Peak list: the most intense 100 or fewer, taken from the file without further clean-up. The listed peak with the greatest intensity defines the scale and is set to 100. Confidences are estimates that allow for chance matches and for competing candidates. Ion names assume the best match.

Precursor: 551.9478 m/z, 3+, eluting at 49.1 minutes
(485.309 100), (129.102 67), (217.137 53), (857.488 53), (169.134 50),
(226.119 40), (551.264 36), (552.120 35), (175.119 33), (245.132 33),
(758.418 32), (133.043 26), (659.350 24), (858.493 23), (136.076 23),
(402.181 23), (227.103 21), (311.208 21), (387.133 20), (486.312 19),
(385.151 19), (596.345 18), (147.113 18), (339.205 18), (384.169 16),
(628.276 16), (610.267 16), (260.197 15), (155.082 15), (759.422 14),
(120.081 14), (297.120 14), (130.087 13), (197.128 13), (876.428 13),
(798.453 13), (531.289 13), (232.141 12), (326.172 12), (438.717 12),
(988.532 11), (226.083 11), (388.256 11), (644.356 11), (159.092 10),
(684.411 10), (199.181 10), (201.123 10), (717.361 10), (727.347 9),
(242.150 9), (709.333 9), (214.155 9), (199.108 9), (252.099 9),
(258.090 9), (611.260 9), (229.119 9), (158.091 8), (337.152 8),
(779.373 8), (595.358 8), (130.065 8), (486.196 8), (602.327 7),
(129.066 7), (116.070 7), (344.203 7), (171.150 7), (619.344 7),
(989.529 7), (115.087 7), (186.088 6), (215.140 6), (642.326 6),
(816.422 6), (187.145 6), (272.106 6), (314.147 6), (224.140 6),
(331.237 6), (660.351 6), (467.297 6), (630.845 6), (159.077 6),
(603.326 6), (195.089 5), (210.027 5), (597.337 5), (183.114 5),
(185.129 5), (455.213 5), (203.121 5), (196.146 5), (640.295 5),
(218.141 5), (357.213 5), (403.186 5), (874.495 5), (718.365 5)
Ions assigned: 147.113 y1 +K | 260.197 y2 +L | 331.237 y3 +A | 388.256 y4 +G | 485.309 y5 +P | 684.411 y7 +AQ | 798.453 y8 +N | 242.150 b2 +QI | 402.181 b3 +C[Carbamidomethyl] | 628.276 b5 +PE | 727.347 b6 +V | 129.102 y1-H2O | 130.087 y1-NH3 | 596.345 y6-NH3 | 224.140 b2-H2O | 384.169 b3-H2O | 385.151 b3-NH3 | 610.267 b5-H2O | 709.333 b6-H2O | 214.155 a2 | 226.119 int PGA | 314.147 int NAQ | 326.172 int PEV | 339.205 int PGAL | 387.133 int C[Carbamidomethyl]PE | 455.213 int PEVE | 640.295 int PEVENA | 133.043 imm. C(cam) | 403.186 b3 iso1 | 486.312 y5 iso1
ID: QIC[Carbamidomethyl]PEVENAQPGALK (prob. 99%)
Modifications: carbamidomethylation on C3
Formula: C70H116N20O24S
Share of listed intensity explained: 38%
Bond coverage: 11 of 14
Neutral mass: 1652.822 Da
Stretches of unproven order: Q1-I2, P4-E5, A9-Q10

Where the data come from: Digested with trypsin. Measured on Q Exactive.